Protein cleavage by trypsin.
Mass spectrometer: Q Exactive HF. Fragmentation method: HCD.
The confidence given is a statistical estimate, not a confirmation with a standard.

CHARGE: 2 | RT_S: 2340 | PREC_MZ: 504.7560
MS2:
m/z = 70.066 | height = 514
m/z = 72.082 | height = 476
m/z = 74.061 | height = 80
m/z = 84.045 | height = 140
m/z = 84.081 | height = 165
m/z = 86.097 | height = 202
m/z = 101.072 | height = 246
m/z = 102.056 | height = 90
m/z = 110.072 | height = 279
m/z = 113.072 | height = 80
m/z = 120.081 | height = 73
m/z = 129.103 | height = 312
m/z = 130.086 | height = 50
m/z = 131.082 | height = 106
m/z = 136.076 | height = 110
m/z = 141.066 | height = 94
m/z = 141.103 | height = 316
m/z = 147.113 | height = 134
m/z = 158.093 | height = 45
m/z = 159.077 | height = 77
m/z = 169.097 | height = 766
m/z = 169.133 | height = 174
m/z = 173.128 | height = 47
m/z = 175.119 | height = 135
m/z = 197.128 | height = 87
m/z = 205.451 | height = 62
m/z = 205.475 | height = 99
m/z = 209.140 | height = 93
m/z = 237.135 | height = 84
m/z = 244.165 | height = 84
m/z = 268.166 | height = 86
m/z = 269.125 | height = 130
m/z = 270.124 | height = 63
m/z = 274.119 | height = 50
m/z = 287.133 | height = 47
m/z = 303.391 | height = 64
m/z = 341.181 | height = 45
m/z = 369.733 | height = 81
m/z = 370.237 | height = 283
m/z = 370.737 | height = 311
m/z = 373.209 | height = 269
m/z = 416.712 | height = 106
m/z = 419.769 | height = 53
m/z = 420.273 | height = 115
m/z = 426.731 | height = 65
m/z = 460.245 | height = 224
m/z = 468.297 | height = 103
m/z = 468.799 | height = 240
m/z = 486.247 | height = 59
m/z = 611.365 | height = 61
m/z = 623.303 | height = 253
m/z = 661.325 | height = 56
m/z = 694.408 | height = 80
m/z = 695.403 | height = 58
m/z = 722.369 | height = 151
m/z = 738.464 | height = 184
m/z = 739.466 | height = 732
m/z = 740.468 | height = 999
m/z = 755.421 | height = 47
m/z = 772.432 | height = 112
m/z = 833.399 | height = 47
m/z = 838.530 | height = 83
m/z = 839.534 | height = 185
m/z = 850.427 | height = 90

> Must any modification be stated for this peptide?
The answer is no.

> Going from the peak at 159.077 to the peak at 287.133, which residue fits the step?
They sit 128.056 apart, and that matches glutamine (Q) (residue mass 128.059).

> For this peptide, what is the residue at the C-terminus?
Residue: lysine (K).

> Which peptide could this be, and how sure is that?
* GTQVYSPEK (0.99)

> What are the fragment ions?
147.113  y1
373.209  y3
460.245  y4
623.303  y5
722.369  y6
850.427  y7
159.077  b2
287.133  b3
129.103  y1-H2O
130.086  y1-NH3
833.399  y7-NH3
416.712  y7-H2O++
141.066  b2-H2O
269.125  b3-H2O
131.082  a2
70.066  imm P
72.082  imm V
74.061  imm T
84.045  imm E-H2O
84.081  imm K-NH3
101.072  imm Q
102.056  imm E
136.076  imm Y

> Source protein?
U5 small nuclear ribonucleoprotein 200 kDa helicase (SNRNP200, O75643), residues 830 to 838.

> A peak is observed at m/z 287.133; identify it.
m/z 287.133 is assigned as b3, that is, the first 3 residues (GTQ), charge 1+.

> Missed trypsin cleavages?
No.

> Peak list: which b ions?
b2 and b3.